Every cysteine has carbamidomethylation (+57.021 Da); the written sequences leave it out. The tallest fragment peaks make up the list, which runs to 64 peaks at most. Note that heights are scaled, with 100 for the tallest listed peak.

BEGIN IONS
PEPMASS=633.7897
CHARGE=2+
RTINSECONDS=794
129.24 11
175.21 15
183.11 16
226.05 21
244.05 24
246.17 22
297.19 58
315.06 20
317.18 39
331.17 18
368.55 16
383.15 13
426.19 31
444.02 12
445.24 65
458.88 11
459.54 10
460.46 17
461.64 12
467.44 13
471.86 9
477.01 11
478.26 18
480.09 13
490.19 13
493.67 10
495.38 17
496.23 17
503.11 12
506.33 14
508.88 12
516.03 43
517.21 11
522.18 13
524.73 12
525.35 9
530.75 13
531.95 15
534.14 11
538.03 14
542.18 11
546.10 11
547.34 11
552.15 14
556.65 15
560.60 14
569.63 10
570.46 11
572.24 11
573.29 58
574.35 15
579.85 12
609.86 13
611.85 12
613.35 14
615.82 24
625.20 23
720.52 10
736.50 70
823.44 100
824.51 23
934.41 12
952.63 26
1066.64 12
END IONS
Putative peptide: EANESYQQAAR
Confidence in the match: 99%
Modified residues: none | Chemical formula: C51H79N17O21 | Calculated mass: 1265.5636 Da | Mass error: +1.0 ppm | Share of listed intensity explained: 44% | Cleavages seen: 9 of 10 | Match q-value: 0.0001 | Observed mass: 1265.565 Da
Matched peaks:
823.44,y7
736.50,y6
445.24,y4
573.29,y5
297.19,b3-H2O
317.18,y3
426.19,b4-H2O
824.51,y7 iso1
246.17,y2
315.06,b3
183.11,b2-H2O
175.21,y1
574.35,y5 iso1
1066.64,y9
934.41,y8-H2O

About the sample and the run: Taxon: Methylorubrum extorquens PA1. Sample details: strain: PA1; material: bacterial cells. The sample was digested using trypsin. Acquired on Orbitrap Fusion with HCD. Fragments were measured at unit resolution, so match them within 0.5 m/z.